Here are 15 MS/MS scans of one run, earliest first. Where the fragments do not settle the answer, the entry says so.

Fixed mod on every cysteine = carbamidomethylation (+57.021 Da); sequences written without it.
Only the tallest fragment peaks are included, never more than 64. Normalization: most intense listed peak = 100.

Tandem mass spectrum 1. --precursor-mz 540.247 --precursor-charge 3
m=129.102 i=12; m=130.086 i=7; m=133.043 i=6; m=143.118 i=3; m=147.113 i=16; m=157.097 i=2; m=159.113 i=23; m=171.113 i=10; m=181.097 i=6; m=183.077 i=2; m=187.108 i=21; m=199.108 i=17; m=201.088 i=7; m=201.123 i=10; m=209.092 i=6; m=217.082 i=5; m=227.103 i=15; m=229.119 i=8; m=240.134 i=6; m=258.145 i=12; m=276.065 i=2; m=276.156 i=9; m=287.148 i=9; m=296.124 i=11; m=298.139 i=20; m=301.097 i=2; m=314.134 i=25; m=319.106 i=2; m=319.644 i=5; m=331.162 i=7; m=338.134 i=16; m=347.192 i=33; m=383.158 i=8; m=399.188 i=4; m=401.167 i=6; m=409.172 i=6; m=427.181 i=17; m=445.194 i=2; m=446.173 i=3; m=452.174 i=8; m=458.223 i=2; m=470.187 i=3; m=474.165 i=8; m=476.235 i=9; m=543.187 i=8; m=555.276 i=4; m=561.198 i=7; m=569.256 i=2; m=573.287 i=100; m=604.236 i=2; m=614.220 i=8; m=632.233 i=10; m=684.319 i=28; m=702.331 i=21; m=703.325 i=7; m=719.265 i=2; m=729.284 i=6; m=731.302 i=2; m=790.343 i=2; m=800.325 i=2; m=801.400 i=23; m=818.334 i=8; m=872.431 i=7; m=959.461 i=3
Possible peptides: {"VSPTDCSAVEPEAEK": "secure"}
PTMs: only the fixed ones | Bonds covered: 10 of 14 | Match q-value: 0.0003 | From protein: Histidine-rich glycoprotein (HRG, P04196) | Residues: 19-33 | Taxon: Homo sapiens
Peak labels:
129.102,y1-18
130.086,y1-17
133.043,immonium C(cam)
143.118,internal-AV-28
147.113,y1
159.113,a2
171.113,internal-AV
181.097,internal-PT-18
183.077,internal-EA-18
187.108,b2
199.108,internal-PT
201.088,internal-EA
201.123,internal-VE-28
209.092,internal-EP-18
217.082,internal-TD
227.103,internal-EP
229.119,internal-VE
258.145,y2-18
276.065,internal-DC
276.156,y2
287.148,y5(2+)
296.124,internal-PTD-18
298.139,internal-PEA
301.097,internal-CSA-18
314.134,internal-PTD
319.106,internal-CSA
347.192,y3
401.167,internal-SPTD
427.181,internal-EPEA
458.223,y4-18
474.165,internal-PTDC
476.235,y4
555.276,y5-18
561.198,internal-PTDCS
573.287,y5
632.233,internal-PTDCSA
684.319,y6-18
702.331,y6
729.284,b7-18
790.343,a8
800.325,b8-18
801.400,y7
818.334,b8
872.431,y8
959.461,y9

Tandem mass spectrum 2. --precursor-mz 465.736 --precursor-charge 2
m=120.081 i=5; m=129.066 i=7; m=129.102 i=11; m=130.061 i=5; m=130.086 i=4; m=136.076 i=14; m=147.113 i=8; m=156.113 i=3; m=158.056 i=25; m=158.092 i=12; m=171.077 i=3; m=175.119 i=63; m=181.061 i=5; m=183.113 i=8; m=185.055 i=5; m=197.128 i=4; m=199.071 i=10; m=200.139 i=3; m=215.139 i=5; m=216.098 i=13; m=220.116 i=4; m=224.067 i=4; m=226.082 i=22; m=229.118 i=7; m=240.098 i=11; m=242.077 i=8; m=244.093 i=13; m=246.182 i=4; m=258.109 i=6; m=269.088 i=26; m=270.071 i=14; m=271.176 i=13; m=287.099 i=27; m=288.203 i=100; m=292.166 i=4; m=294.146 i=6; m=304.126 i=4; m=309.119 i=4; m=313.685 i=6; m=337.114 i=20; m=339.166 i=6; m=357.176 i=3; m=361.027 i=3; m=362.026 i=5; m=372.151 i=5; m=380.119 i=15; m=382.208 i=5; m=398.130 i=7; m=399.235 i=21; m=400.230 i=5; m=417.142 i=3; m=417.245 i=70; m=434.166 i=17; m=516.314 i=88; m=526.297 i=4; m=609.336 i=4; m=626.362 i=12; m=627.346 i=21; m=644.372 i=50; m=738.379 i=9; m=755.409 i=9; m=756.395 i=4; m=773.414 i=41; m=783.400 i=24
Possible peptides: {"(carb)-NEQVEIR": "probable"}
PTMs: carbamylation on the N-terminus | Bonds covered: 6 of 6 | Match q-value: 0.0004
Peak labels:
130.061,a1
158.056,b1
158.092,y1-17
175.119,y1
229.118,internal-VE
240.098,internal-EQ-18
258.109,internal-EQ
269.088,b2-18
270.071,b2-17
271.176,y2-17
287.099,b2
288.203,y2
313.685,y5-18(2+)
339.166,internal-EQV-18
357.176,internal-EQV
398.130,b3-17
399.235,y3-18
417.245,y3
516.314,y4
626.362,y5-18
627.346,y5-17
644.372,y5
755.409,y6-18
756.395,y6-17
773.414,y6

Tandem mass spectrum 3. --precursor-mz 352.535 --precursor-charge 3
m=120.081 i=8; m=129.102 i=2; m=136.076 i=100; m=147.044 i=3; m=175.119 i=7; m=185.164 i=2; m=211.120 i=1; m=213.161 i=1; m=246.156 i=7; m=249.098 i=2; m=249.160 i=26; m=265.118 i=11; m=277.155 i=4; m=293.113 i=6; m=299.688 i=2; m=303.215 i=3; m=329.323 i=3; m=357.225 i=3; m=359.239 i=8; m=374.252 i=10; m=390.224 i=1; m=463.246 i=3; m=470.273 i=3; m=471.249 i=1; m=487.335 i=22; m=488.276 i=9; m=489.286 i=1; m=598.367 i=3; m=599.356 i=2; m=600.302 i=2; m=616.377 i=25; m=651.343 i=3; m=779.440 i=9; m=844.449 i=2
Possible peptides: {"KYLYEIAR": "probable"}
PTMs: none | Bonds covered: 5 of 7
Peak labels:
136.076,immonium Y
175.119,y1
246.156,y2
249.160,internal-YL-28
265.118,internal-YE-28
277.155,internal-YL
293.113,internal-YE
359.239,y3
470.273,y4-18
471.249,y4-17
488.276,y4
651.343,y5

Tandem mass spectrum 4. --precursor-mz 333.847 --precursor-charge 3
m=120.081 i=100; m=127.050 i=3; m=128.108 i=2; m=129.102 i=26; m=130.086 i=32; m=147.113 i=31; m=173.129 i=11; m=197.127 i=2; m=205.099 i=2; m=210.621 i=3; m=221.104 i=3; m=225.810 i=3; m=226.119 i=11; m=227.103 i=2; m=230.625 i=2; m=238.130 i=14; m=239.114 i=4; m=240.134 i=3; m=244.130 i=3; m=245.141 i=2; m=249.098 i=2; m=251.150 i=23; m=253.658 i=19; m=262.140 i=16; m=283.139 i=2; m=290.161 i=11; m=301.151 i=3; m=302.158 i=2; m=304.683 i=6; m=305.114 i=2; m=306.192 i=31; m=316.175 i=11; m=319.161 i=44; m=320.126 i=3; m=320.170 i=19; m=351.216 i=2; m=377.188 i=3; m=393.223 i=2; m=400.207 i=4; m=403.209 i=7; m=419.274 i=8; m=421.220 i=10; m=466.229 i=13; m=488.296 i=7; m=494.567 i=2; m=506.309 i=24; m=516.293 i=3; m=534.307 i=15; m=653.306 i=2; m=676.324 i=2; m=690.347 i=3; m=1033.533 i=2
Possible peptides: {"SLHT(-h2o)LFGDK": "uncertain", "S(-h2o)LHTLFGDK": "outside chance"}
Same sequence; the site is what is uncertain.
Peak labels (top candidate):
120.081,immonium F
129.102,y1-18
130.086,y1-17
147.113,y1
173.129,a2
197.127,internal-T(-h2o)L
205.099,internal-FG
221.104,internal-HT(-h2o)
244.130,y2-18
251.150,internal-LH
262.140,y2
290.161,y5(2+)
301.151,y3-18
319.161,y3
320.126,internal-FGD
320.170,b3-18
393.223,a4
400.207,y7(2+)
403.209,b4-18
421.220,b4
466.229,y4
506.309,a5
516.293,b5-18
534.307,b5

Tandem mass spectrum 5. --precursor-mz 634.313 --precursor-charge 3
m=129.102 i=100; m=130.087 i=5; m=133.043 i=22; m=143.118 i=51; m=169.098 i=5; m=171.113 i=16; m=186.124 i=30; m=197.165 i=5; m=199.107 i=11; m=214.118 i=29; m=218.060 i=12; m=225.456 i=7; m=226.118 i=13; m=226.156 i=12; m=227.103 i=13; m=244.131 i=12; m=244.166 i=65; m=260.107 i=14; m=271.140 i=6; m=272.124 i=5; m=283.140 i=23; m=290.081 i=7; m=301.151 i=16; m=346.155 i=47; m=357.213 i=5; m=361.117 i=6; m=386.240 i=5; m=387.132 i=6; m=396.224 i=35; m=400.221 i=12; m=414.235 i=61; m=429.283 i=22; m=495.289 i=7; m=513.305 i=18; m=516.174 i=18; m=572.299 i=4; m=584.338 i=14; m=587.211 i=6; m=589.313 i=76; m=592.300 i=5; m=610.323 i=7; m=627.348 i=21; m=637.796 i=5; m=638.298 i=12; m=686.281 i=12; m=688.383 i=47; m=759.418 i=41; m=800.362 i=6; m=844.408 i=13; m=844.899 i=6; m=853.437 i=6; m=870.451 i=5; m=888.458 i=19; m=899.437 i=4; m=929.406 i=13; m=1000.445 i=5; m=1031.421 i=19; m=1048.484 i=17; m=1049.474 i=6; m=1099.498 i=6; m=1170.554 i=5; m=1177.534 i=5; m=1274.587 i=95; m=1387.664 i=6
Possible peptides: {"(carb)-AVGDKLPECEAVCGKPK": "probable"}
PTMs: carbamylation on the N-terminus | Bonds covered: 12 of 16 | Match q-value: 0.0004
Peak labels:
129.102,y1-18
130.087,y1-17
133.043,immonium C(cam)
143.118,internal-AV-28
171.113,internal-AV
186.124,a2
199.107,internal-PE-28
214.118,b2
218.060,internal-CG
226.156,y2-18
227.103,internal-PE
244.131,internal-DK
244.166,y2
260.107,internal-VC
271.140,b3
272.124,internal-VGD
290.081,internal-EC
301.151,internal-GDK
346.155,internal-CGK
357.213,internal-DKL
361.117,internal-CEA
387.132,internal-PEC
400.221,internal-VGDK
414.235,internal-GDKL
429.283,y4
516.174,internal-PECE
587.211,internal-PECEA
589.313,y5
610.323,b6-17
627.348,b6
637.796,y11(2+)
686.281,internal-PECEAV
688.383,y6
759.418,y7
844.408,y15(2+)
853.437,b8
870.451,y8-18
888.458,y8
1048.484,y9
1177.534,y10
1274.587,y11
1387.664,y12

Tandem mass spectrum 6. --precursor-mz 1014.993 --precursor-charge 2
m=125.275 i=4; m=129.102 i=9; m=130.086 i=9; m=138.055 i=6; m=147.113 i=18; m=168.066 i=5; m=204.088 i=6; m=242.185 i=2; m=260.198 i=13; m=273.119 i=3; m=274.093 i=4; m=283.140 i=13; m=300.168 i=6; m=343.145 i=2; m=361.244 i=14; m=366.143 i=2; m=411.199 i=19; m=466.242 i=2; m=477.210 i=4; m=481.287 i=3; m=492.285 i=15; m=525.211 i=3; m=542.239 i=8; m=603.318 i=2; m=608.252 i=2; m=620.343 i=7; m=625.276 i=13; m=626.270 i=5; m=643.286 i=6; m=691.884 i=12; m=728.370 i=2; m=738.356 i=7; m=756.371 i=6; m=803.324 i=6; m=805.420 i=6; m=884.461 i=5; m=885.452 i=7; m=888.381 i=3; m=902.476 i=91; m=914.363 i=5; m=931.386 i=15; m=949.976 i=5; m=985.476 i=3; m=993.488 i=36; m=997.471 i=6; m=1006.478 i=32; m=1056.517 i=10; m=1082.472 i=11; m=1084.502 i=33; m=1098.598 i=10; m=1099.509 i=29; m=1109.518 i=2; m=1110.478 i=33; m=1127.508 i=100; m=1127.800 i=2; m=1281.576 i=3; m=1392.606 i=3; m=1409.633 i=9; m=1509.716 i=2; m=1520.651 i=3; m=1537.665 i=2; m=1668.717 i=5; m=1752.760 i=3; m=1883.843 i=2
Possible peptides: {"(carb)-SGQSEDRQPVPGQQMTLK": "favoured"}
Peak labels:
129.102,y1-18
130.086,y1-17
147.113,y1
242.185,y2-18
260.198,y2
273.119,internal-GQS
283.140,internal-PGQ
361.244,y3
411.199,internal-PGQQ
481.287,internal-RQPV
492.285,y4
542.239,internal-PGQQM
603.318,y5-17
620.343,y5
643.286,internal-PGQQMT
691.884,y12(2+)
803.324,b7
805.420,y7
884.461,y8-18
885.452,y8-17
902.476,y8
914.363,b8-17
931.386,b8
949.976,y17(2+)
1006.478,precursor-17(2+)
1098.598,y10
1099.509,a10
1110.478,b10-17
1127.508,b10
1281.576,b12
1392.606,b13-17
1409.633,b13
1520.651,b14-17
1668.717,b15
1752.760,b16-17

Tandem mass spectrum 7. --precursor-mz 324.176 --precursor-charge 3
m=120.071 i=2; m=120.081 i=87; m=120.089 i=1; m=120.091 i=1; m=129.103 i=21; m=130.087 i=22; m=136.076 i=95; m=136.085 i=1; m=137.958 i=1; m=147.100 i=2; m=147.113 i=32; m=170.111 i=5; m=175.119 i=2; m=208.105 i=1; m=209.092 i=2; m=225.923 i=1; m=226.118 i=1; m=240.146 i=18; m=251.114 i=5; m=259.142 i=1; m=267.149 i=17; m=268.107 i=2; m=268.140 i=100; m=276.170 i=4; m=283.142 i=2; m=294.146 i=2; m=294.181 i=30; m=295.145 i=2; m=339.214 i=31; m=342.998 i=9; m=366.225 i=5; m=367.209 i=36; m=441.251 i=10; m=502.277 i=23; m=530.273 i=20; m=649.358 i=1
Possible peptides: {"(pyro)-ERVYFFK": "uncertain"}
Peak labels:
120.081,immonium F
129.103,y1-18
130.087,y1-17
136.076,immonium Y
147.113,y1
240.146,a2
251.114,b2-17
267.149,internal-FF-28
268.140,b2
276.170,y2-18
294.146,y4-17(2+)
294.181,y2
295.145,internal-FF
339.214,a3
367.209,b3
441.251,y3
502.277,a4
530.273,b4

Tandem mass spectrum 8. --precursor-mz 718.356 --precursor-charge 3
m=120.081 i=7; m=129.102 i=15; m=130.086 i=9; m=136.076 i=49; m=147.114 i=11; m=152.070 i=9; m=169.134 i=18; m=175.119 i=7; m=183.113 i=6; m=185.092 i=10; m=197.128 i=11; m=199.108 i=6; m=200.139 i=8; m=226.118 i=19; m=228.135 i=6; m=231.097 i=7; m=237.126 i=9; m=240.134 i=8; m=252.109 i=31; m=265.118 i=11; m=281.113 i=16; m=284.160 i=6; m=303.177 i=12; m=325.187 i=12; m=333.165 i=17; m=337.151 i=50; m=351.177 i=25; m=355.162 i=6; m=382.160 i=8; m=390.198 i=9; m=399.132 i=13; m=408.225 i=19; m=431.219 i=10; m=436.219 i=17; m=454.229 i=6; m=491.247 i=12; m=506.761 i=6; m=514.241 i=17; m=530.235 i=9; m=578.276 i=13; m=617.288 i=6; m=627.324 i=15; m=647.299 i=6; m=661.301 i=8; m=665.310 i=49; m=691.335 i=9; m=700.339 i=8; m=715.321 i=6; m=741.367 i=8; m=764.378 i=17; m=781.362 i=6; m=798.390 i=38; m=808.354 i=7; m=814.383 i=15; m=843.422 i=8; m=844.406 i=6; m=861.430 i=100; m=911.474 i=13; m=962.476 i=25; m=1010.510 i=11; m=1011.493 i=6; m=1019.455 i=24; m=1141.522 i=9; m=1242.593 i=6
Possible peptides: unknown

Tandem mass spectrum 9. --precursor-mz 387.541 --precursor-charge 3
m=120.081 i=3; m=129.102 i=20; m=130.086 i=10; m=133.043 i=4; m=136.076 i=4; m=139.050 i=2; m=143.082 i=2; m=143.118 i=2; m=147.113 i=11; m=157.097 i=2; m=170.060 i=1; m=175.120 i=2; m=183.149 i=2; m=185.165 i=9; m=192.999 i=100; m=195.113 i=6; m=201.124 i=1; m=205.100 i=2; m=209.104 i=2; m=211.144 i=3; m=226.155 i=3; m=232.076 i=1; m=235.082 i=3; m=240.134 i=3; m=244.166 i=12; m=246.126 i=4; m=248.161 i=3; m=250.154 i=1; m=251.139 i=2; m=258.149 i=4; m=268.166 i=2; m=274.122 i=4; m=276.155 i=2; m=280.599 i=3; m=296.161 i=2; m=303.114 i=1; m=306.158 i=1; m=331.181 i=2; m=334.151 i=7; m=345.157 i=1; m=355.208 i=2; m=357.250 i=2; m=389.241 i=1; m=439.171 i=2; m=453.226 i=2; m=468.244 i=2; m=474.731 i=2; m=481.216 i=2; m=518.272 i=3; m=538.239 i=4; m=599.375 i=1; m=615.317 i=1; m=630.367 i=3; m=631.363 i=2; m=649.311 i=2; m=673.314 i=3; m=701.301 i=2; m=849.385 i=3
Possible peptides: {"VLVD(-h2o)HFGYTK": "favoured"}
Peak labels:
120.081,immonium F
129.102,y1-18
130.086,y1-17
136.076,immonium Y
147.113,y1
185.165,a2
248.161,y2
468.244,y4
474.731,y8(2+)
615.317,y5
849.385,y7

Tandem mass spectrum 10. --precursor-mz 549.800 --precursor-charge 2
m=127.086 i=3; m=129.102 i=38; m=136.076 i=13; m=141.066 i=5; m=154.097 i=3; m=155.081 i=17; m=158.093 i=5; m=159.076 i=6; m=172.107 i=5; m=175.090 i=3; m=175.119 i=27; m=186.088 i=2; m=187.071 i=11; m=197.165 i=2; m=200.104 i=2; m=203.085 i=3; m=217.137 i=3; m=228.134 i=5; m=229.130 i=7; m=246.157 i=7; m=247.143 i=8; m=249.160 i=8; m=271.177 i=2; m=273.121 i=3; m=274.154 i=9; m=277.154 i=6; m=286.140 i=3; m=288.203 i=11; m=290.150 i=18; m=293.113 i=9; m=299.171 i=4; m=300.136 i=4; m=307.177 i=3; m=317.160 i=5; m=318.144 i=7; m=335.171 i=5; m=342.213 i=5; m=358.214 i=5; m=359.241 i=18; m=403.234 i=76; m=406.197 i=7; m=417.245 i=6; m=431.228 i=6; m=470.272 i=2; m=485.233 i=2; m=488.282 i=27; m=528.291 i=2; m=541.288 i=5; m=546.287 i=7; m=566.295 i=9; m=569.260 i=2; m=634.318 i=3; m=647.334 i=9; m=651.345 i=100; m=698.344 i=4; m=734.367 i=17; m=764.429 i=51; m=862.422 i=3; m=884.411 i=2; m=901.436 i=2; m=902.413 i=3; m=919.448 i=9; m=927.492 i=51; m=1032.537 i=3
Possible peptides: {"(carb)-KYLYEIAR": "probable"}
PTMs: carbamylation on the N-terminus | Bonds covered: 7 of 7 | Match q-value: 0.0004
Peak labels:
136.076,immonium Y
158.093,y1-17
172.107,b1
175.119,y1
229.130,y2-17
246.157,y2
249.160,internal-YL-28
277.154,internal-YL
293.113,internal-YE
307.177,a2
317.160,b2-18
318.144,b2-17
335.171,b2
342.213,y3-17
359.241,y3
406.197,internal-LYE
431.228,b3-17
470.272,y4-18
488.282,y4
541.288,precursor-17(2+)
569.260,internal-YLYE
634.318,y5-17
651.345,y5
764.429,y6
927.492,y7

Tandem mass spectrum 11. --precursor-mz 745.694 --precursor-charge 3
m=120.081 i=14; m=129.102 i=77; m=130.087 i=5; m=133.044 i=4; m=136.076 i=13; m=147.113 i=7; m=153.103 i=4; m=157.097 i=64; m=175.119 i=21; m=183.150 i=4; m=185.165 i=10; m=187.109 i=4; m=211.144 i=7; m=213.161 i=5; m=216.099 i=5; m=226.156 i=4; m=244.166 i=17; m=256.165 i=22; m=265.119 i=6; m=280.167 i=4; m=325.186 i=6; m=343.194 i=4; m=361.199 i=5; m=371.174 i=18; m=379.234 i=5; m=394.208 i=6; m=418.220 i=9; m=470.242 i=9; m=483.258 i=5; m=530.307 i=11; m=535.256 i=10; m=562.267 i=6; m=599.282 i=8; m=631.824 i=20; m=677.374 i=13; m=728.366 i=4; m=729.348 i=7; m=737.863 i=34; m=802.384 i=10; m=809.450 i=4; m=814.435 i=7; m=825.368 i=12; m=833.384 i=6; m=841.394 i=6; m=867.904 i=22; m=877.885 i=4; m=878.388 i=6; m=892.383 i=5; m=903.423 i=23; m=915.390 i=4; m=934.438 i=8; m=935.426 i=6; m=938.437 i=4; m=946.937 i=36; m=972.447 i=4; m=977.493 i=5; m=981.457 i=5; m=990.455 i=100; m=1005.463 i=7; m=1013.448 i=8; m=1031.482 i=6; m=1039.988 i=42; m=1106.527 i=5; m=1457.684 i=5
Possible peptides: {"(carb)-IVSSAMEPDREYHFGQAVR": "probable"}
PTMs: carbamylation on the N-terminus | Bonds covered: 13 of 18 | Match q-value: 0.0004 | From protein: Complement factor H (CFH, P08603) | Residues: 157-175 | Taxon: Homo sapiens
Peak labels:
120.081,immonium F
129.102,a1
136.076,immonium Y
157.097,b1
175.119,y1
187.109,internal-VS
256.165,b2
325.186,b3-18
343.194,b3
483.258,b5-18
530.307,y5
631.824,y10(2+)
677.374,y6
729.348,y12-17(2+)
737.863,y12(2+)
802.384,y13(2+)
814.435,y7
867.904,y14(2+)
903.423,y15(2+)
946.937,y16(2+)
972.447,b17-18(2+)
977.493,y8
990.455,y17(2+)
1031.482,y18-17(2+)
1039.988,y18(2+)
1457.684,y12-17

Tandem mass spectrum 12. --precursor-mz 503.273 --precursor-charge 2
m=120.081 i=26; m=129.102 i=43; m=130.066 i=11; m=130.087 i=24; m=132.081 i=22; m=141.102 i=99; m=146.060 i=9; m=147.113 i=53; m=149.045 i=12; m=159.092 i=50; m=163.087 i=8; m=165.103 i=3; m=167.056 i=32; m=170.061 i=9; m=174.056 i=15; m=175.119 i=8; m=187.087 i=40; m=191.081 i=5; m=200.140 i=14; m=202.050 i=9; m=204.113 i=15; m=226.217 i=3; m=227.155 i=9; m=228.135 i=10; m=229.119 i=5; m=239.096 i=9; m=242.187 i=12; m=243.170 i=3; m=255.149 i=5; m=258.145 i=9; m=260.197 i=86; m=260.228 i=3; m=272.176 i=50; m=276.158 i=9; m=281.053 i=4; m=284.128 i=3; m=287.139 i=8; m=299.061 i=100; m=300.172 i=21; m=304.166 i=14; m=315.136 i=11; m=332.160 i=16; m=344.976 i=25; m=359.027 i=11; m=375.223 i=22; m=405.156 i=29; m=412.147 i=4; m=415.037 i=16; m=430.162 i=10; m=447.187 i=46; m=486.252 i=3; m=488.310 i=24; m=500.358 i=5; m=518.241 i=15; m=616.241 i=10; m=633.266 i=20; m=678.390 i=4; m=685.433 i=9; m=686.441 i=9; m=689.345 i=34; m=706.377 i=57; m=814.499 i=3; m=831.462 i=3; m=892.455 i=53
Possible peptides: {"LWW(diox)LDLK": "probable"}
PTMs: dioxidation on W3 | Bonds covered: 6 of 6 | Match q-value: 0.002 | From protein: Hemopexin (HPX, P02790) | Residues: 380-386 | Taxon: Homo sapiens
Peak labels:
129.102,y1-18
130.087,y1-17
147.113,y1
159.092,immonium W
242.187,y2-18
243.170,y2-17
260.197,y2
272.176,a2
300.172,b2
375.223,y3
447.187,internal-W(diox)LD
488.310,y4
518.241,b3
633.266,internal-WW(diox)LD
689.345,y5-17
706.377,y5
892.455,y6

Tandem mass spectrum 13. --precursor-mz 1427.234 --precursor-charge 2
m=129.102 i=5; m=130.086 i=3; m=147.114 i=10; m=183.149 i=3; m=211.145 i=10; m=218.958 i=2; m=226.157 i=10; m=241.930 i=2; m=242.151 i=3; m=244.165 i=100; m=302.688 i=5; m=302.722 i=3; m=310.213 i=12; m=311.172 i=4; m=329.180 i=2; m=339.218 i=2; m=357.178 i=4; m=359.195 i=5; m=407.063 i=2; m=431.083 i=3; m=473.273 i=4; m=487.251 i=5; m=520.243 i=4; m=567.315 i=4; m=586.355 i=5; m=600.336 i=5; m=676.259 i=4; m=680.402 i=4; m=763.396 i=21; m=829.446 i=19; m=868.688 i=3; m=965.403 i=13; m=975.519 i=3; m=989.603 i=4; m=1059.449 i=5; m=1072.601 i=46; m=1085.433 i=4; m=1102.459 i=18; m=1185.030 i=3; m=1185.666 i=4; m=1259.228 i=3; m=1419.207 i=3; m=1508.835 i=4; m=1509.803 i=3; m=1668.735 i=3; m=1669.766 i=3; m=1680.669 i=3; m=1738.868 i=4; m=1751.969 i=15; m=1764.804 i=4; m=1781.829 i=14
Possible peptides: {"(carb)-VVSMDENFHPLNELIPLVYIQDPK": "probable"}
PTMs: carbamylation on the N-terminus | Bonds covered: 12 of 23 | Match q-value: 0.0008 | From protein: Alpha-2-macroglobulin (A2M, P01023) | Residues: 148-171 | Taxon: Homo sapiens
Peak labels:
129.102,y1-18
130.086,y1-17
147.114,y1
183.149,internal-PL-28
211.145,internal-PL
226.157,y2-18
242.151,b2
244.165,y2
310.213,internal-PLV
311.172,b3-18
329.180,b3
357.178,internal-LNE
359.195,y3
473.273,internal-PLVY
487.251,y4
520.243,internal-YIQD
567.315,internal-PLNEL
586.355,internal-PLVYI
600.336,y5
763.396,y6
965.403,b8
1072.601,y9
1085.433,b9-17
1102.459,b9
1185.666,y10
1751.969,y15
1764.804,b15-17
1781.829,b15

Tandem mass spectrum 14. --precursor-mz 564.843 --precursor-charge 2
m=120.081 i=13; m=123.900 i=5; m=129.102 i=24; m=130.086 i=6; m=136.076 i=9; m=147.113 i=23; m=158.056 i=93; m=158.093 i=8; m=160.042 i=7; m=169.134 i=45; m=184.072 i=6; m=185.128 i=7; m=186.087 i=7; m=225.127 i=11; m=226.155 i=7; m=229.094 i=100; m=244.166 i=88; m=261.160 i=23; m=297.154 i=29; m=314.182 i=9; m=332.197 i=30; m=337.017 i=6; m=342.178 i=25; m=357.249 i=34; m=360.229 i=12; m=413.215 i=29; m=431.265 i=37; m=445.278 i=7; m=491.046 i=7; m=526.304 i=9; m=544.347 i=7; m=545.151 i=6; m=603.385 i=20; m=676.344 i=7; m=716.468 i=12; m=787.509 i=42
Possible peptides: {"(carb)-NALALFVLPK": "probable"}
PTMs: carbamylation on the N-terminus | Bonds covered: 8 of 9 | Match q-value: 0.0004 | From protein: Thyroxine-binding globulin (SERPINA7, P05543) | Residues: 264-273 | Taxon: Homo sapiens
Peak labels:
120.081,immonium F
129.102,y1-18
130.086,y1-17
147.113,y1
158.056,b1
185.128,internal-AL
226.155,y2-18
229.094,b2
244.166,y2
261.160,internal-LF
314.182,a3
332.197,internal-ALF
342.178,b3
357.249,y3
360.229,internal-LFV
413.215,b4
431.265,internal-ALFV
445.278,internal-LALF
526.304,b5
603.385,y5
716.468,y6
787.509,y7

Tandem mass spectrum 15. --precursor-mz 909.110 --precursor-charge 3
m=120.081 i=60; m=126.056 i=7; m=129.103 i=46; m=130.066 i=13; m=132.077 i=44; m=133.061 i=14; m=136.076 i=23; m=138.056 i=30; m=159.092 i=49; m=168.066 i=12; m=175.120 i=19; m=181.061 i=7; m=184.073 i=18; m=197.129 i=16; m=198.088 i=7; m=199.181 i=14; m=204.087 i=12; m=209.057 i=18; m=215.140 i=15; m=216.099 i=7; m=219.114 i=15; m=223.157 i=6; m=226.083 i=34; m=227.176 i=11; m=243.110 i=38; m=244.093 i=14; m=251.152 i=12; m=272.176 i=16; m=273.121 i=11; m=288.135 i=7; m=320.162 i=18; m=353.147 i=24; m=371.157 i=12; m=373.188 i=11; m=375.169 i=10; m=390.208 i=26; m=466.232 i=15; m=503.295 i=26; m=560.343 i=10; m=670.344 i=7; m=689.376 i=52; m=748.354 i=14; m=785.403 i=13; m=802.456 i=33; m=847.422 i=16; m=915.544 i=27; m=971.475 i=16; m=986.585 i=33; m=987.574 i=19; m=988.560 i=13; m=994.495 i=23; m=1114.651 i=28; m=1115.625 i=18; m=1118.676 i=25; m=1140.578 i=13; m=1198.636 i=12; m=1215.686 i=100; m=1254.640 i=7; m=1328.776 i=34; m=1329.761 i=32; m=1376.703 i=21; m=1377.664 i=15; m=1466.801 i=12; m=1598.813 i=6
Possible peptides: {"(pyro)-ESATITCLVTGFSPADVFVQWMQR": "outside chance"}
Peak labels:
120.081,immonium F
159.092,immonium W
175.120,y1
181.061,b2-18
353.147,b4-18
371.157,b4
466.232,b5-18
748.354,y5
847.422,y6
994.495,y7
1376.703,y11

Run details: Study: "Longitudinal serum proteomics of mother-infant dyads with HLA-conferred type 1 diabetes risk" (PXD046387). The origin of the sample is Homo sapiens. Serum diluted in 8 M urea, reduced (DTT), alkylated (IAA), trypsin digested, SepPak desalted; 500 ng on EASY-nLC 1200 with 40 cm C18 column, Q Exactive HF, data-dependent top-15 HCD. Sample conditions: material: serum; clinical group: HLA-conferred type 1 diabetes risk. Digestion of the proteins employed trypsin. MS2 spectra: HCD, acquired on Q Exactive HF.